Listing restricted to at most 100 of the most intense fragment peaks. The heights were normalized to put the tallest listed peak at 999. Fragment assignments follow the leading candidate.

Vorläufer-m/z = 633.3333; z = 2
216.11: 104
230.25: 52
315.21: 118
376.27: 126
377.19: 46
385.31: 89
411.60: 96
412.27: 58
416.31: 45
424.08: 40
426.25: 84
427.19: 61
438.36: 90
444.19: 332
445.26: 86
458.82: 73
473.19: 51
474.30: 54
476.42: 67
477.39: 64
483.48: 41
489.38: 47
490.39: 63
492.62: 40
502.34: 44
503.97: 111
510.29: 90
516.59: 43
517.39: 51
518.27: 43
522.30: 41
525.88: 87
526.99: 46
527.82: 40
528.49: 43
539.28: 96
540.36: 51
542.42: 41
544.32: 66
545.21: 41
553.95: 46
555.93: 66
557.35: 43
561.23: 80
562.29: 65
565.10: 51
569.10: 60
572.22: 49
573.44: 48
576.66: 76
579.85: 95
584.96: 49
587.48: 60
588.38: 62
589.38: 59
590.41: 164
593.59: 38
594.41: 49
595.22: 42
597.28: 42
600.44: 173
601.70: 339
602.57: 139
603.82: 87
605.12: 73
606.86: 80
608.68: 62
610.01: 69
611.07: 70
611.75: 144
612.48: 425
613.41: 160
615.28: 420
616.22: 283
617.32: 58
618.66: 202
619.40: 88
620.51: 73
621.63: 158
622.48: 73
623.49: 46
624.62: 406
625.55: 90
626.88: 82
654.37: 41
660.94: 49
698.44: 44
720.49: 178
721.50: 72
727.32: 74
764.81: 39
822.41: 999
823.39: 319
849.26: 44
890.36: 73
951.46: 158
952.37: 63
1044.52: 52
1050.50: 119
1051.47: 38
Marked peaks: y1 (376.27); y2 (539.28); y3 (654.37); y5 (822.41); y6 (951.46); y7 (1050.50); y7^2+ (525.88); b2 (216.11); b3 (315.21); b4 (444.19); b6 (612.48); b7 (727.32); b8 (890.36); y2-17 (522.30); b4-18 (426.25); parent-18^2+ (624.62); y1 isotope (377.19); b4 isotope (445.26); b6 isotope (613.41); y5 isotope (823.39); y6 isotope (952.37); y7 isotope (1051.47)
Potential peptides:
* SQVEPADYK(+229.16) (near certain, 99%)
Elemental formula: C53[13C]4H89N12[15N]O19; Explained intensity: 39%; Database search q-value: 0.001; Protein's organism: Homo sapiens; Precursor neutral mass: 1264.652 Da; Residues the ladder does not order: S1-Q2, P5-A6

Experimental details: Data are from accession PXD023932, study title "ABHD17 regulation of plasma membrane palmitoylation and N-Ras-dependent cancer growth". Species sampled: Homo sapiens. The sample: strain: OCI-AML3; material: cells. The protein sample was treated with trypsin for digestion. Fragmentation type: CID. The fragment scans are low resolution (about ±0.5 m/z).